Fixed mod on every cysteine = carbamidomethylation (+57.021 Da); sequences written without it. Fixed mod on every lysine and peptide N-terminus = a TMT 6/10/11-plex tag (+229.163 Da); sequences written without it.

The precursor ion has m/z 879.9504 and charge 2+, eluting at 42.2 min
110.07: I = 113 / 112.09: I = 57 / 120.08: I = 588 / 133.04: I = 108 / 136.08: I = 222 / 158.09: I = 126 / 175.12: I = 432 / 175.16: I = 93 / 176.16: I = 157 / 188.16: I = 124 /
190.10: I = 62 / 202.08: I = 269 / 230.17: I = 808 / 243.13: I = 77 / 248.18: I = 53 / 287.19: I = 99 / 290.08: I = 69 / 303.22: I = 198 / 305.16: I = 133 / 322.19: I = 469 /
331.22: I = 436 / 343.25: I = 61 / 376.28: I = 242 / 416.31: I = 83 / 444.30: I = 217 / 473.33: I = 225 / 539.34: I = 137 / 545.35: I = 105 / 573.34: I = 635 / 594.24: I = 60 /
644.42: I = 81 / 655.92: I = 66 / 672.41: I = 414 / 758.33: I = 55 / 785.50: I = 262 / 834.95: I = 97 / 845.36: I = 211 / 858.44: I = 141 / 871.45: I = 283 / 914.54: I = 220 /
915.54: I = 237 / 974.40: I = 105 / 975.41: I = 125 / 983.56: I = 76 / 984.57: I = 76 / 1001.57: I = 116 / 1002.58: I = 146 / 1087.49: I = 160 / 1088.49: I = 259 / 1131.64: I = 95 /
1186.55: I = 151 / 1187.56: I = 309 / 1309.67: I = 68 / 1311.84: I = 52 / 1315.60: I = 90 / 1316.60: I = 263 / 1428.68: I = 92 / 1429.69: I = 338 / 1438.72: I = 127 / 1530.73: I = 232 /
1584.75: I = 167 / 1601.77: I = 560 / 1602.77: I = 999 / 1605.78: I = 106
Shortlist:
#1 TLEVLESFCEFR [very strong]
Molecular formula: C76[13C]4H124N17[15N]O24S
Calculated mass: 1757.8861 Da
Matched intensity: 57%
Bonds covered: 9 of 11
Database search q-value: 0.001
Residues the ladder does not order: F8-E10
Explained peaks: 112.09 = imm(R-NH3), 120.08 = imm(F), 133.04 = imm(C(cam)), 158.09 = y1-NH3, 175.12 = y1, 230.17 = tag ion, 243.13 = internal LE, 290.08 = internal CE, 303.22 = a1, 305.16 = y2-NH3, 322.19 = y2, 331.22 = b1, 416.31 = a2, 444.30 = b2, 545.35 = a3, 573.34 = b3, 594.24 = y4-NH3, 644.42 = a4, 672.41 = b4, 758.33 = y5, 785.50 = b5, 845.36 = y6, 871.45 = parent-NH3++, 914.54 = b6, 915.54 = b6 isotope, 974.40 = y7, 975.41 = y7 isotope, 983.56 = b7-H2O, 984.57 = b7-H2O isotope, 1001.57 = b7, 1002.58 = b7 isotope, 1087.49 = y8, 1186.55 = y9, 1315.60 = y10, 1428.68 = y11

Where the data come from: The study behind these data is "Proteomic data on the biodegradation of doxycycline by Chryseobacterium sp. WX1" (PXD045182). Species: Chryseobacterium sp. P567. Experimental condition: strain: WX1; material: cells; time: 24 h; medium: doxycycline degradation medium. Proteins were cut into peptides with trypsin. Peptides were fragmented with HCD and the spectra were recorded on Orbitrap Exploris 480.